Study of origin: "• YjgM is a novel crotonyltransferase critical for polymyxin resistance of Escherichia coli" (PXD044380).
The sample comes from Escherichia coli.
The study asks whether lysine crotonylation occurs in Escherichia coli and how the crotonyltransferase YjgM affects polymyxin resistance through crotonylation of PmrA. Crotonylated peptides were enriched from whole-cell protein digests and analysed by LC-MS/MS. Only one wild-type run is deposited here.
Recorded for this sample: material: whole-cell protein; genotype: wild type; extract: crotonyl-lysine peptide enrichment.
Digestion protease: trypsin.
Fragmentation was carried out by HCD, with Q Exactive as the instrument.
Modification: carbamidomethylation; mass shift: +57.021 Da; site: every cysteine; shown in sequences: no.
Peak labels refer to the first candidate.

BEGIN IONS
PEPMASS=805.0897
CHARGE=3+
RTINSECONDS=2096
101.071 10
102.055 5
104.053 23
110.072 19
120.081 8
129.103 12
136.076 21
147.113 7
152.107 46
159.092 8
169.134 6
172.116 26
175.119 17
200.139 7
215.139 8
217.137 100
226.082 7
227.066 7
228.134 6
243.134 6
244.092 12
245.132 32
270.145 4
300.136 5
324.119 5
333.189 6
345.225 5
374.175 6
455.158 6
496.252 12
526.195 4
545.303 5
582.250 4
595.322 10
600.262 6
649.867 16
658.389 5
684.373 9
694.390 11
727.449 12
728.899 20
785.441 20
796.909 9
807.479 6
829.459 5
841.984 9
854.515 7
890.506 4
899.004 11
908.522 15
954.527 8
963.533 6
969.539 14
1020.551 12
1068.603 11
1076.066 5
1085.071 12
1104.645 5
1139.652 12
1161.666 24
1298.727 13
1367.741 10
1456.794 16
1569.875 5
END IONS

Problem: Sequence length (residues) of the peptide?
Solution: Residues: 21.

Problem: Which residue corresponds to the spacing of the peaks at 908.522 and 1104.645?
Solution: A gap of 196.123 fits lysine (K) with crotonylation, residue mass 196.121.

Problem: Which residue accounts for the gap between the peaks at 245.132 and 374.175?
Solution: Delta = 129.043; match: glutamate (E) (residue mass 129.043).

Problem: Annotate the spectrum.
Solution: 175.12 is y1+ +R, 333.19 is y3+ +GT, 496.25 is y4+ +Y, 595.32 is y5+ +V, 694.39 is y6+ +V, 807.48 is y7+ +I, 908.52 is y8+ +T, 1104.65 is y9+ +K[+68.0262], 1161.67 is y10+ +G, 1298.73 is y11+ +H, 649.87 is y11++, 1456.79 is y13+ +SA, 728.90 is y13++, 1569.88 is y14+ +I, 785.44 is y14++, 841.98 is y15++ +L, 899.00 is y16++ +N, 1020.55 is y18++ +DQ, 1085.07 is y19++ +E, 245.13 is b2+ +ML, 374.18 is b3+ +E, 890.51 is y8-H2O+, 954.53 is y17-NH3++, 1076.07 is y19-H2O++, 217.14 is a2+, 200.14 is NL-CO internal, 215.14 is TI internal, 228.13 is NL internal, 243.13 is LE internal, 244.09 is DQ internal, 101.07 is imm(Q), 102.06 is imm(E), 104.05 is imm(M), 110.07 is imm(H), 136.08 is imm(Y)

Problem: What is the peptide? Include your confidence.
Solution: MLEDQNLISAHGK[+68.0262]TIVVYGTR, 0.99

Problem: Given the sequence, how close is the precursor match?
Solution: Calculated m/z 805.0897 implies an error of +0.1 ppm.